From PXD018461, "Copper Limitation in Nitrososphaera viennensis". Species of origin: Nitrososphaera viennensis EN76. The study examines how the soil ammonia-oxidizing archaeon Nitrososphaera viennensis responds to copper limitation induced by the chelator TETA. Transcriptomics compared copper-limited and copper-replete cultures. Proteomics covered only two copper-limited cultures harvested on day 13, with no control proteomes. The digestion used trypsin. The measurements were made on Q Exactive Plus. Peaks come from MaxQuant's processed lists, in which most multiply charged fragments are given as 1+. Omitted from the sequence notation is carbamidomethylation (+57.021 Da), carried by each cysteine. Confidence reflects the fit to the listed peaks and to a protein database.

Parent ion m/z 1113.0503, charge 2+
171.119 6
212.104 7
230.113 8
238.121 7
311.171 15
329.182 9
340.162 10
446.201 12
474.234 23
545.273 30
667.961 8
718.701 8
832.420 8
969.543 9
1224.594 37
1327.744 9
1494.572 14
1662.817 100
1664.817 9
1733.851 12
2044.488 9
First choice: GATVYAPGNAVATMIESMAKDK, possible
Assignments: 212.104 b3-H2O | 230.113 b3 | 311.171 b4-H2O | 329.182 b4 | 340.162 int(APGN) | 474.234 b5-H2O | 545.273 b6-H2O | 1224.594 y11 | 1662.817 y16 | 1733.851 y17